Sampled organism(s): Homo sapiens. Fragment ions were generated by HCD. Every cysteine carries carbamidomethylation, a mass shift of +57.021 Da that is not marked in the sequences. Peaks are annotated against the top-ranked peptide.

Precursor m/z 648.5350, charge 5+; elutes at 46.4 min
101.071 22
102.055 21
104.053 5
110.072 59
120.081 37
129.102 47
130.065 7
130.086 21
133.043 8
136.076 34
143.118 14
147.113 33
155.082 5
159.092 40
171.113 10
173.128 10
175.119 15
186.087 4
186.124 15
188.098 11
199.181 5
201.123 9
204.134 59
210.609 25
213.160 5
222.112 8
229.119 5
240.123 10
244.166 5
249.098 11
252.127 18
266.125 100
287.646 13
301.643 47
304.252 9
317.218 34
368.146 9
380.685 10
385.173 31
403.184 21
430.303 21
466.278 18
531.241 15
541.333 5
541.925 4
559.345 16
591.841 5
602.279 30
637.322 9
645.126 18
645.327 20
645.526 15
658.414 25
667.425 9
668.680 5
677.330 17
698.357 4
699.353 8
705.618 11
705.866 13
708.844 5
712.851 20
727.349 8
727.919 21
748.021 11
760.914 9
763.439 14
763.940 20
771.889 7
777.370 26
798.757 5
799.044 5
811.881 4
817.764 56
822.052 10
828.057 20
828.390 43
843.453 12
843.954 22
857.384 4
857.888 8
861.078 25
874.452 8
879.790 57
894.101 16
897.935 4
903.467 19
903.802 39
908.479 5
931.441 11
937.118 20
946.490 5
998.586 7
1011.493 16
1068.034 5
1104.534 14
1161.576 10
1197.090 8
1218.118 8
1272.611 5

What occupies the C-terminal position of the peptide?
Lysine (K)

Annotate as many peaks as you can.
266.125 b2, 204.134 y2, 110.072 H immonium, 879.790 y25(3+), 817.764 y24(3+), 129.102 y1-18, 301.643 b5(2+), 828.390 b23(3+) iso1, 159.092 W immonium, 903.802 y26(3+) iso1, 317.218 y3, 147.113 y1, 385.173 b3-18, 602.279 b5, 777.370 b14(2+), 861.078 b24(3+), 658.414 y6, 101.071 Q immonium, 843.954 y16(2+) iso1, 130.086 y1-17, 102.055 E immonium, 727.919 y14(2+), 430.303 y4, 403.184 b3, 645.327 parent-17(5+) iso1, 763.940 y15(2+) iso1, 828.057 b23(3+), 712.851 b13(2+), 937.118 b26(3+), 903.467 y26(3+), 645.126 parent-17(5+), 677.330 b12(2+), 559.345 y5, 894.101 b25(3+), 531.241 b4, 645.526 parent-17(5+) iso2, 186.124 y2-18, 763.439 y15(2+), 143.118 int LG-28, 843.453 y16(2+), 249.098 b2-17, 171.113 int LG, 201.123 int VE-28, 133.043 C(cam) immonium, 857.888 b15(2+) iso1, 998.586 y10, 799.044 b22(3+), 798.757 y23(3+), 541.333 y5-18, 155.082 int PG, 229.119 int VE, 857.384 b15(2+)

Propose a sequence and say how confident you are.
1) HQHQAWGSRPPAAECATQRAPGSVVELLGK, probability 0.99

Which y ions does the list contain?
y1, y2, y3, y4, y5, y6, y10, y14, y15, y16, y23, y24, y25 and y26.

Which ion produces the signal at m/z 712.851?
At m/z 712.851: b13(2+), corresponding to the first 13 residues (HQHQAWGSRPPAA), charge 2+.

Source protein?
Phenylalanine--tRNA ligase, mitochondrial (FARS2, O95363), residues 27 to 56.